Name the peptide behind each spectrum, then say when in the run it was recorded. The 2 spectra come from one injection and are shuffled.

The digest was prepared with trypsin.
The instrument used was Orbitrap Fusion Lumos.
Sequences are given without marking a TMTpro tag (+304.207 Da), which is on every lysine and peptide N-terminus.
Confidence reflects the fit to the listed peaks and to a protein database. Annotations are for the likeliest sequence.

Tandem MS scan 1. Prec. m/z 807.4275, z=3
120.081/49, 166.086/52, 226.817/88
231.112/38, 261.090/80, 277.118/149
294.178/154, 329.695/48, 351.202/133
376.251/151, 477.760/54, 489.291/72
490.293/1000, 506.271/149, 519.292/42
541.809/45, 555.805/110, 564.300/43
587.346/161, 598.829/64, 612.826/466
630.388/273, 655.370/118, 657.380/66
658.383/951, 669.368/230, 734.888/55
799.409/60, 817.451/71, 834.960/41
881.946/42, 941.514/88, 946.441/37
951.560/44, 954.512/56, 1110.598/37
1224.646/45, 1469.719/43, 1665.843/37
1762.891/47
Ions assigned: 166.086 (y1) | 946.441 (y8) | 1469.719 (y14) | 1665.843 (y16) | 1762.891 (y17) | 881.946 (y17 2+) | 376.251 (b1) | 490.293 (b2) | 587.346 (b3) | 658.383 (b4) | 951.560 (b7) | 834.960 (b15 2+) | 941.514 (b17 2+) | 277.118 (y2-H2O) | 630.388 (a4) | 261.090 (internal ME) | 294.178 (internal PPV) | 351.202 (internal PPVG) | 519.292 (internal PAPPVG) | 120.081 (imm F)
Assignment: ANPAPPVGPALGQHGVNIMEF (99%)
Retention time: 83.9 min

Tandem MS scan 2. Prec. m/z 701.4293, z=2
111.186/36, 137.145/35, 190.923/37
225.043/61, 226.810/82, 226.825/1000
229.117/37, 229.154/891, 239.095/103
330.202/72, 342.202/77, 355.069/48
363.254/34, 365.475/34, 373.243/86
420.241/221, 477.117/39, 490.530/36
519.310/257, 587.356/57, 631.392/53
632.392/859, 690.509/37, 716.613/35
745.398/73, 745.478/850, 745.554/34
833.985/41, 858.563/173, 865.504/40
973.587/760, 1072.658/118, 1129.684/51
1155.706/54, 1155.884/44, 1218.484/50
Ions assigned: 229.154 (y2) | 330.202 (y3) | 420.241 (b1) | 519.310 (b2) | 632.392 (b3) | 745.478 (b4) | 858.563 (b5) | 973.587 (b6) | 1072.658 (b7) | 229.117 (internal LD) | 342.202 (internal LLD)
Assignment: DVLLLDVTPL (99%)
Retention time: 94.2 min